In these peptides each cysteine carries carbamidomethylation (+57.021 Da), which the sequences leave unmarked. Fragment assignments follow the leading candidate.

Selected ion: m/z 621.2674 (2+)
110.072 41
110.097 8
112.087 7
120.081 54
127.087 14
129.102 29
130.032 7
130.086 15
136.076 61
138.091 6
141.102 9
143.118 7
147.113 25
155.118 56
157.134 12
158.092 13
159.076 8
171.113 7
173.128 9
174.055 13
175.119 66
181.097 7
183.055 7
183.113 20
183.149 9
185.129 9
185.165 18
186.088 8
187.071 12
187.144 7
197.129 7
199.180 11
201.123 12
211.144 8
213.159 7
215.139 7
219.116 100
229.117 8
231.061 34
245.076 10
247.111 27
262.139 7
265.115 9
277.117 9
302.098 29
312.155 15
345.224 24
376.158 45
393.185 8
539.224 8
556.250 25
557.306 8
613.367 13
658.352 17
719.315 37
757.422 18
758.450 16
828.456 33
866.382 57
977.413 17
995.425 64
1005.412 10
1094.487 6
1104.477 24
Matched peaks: 175.119 is y1 | 393.185 is y2 | 556.250 is y3 | 719.315 is y4 | 866.382 is y5 | 995.425 is y6 | 1094.487 is y7 | 247.111 is b2 | 376.158 is b3 | 158.092 is y1-NH3 | 539.224 is y3-NH3 | 977.413 is y6-H2O | 183.113 is b2-CH4SO | 312.155 is b3-CH4SO | 219.116 is a2 | 201.123 is int(VE-CO) | 229.117 is int(VE) | 277.117 is int(EF) | 112.087 is immonium R-NH3 | 120.081 is immonium F | 136.076 is immonium Y
ID: M[Oxidation]VEFYYW[Dioxidation]R
Match probability: 0.90
Modifications: oxidation on M1 and dioxidation on W7
Formula: C59H76N12O16S
Mass error: -1.6 ppm
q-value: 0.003
Neutral mass: 1240.520 Da
Order not shown by the fragments: none

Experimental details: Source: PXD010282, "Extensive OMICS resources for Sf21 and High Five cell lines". The study covers Spodoptera frugiperda and Trichoplusia ni. Recorded for this sample: strain: Sf21; material: cells; extract: tryptic peptides, high pH reversed-phase prefractionated; method: MaxQuant Andromeda peak list, HCD FTMS. Digested with trypsin. Charge deconvolution was applied to those fragments whose charge was readable.